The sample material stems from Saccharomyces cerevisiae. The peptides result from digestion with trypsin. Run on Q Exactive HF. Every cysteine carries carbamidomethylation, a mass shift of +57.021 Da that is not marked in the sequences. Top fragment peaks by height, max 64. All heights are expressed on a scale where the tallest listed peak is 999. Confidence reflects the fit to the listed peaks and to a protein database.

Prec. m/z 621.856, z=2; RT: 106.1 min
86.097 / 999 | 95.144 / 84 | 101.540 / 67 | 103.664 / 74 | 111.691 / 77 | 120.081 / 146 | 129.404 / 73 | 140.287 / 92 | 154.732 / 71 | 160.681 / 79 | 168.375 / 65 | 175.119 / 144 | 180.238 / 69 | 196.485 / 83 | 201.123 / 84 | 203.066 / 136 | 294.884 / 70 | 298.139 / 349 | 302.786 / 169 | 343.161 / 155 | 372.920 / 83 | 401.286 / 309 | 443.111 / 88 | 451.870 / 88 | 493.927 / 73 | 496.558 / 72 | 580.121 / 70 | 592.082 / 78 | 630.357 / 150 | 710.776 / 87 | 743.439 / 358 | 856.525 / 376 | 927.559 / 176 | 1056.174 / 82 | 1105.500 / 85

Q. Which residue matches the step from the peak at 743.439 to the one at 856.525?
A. Peak-to-peak difference 113.086; matches leucine or isoleucine (L/I), residue mass 113.084.

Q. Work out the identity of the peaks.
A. 175.119 -> y1 +R, 401.286 -> y3 +LL, 630.357 -> y5 +ND, 743.439 -> y6 +I, 856.525 -> y7 +L, 927.559 -> y8 +A, 203.066 -> b2 +DS, 298.139 -> b3-H2O, 201.123 -> SL internal, 343.161 -> IND internal, 86.097 -> imm. L/I

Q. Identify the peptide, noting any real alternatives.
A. DSLALINDLLR [firm, 99%]

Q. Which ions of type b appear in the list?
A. b2.

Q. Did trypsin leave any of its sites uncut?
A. Count: 0.

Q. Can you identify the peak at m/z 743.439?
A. m/z 743.439, ion y6, the last 6 residues (INDLLR), charge 1+.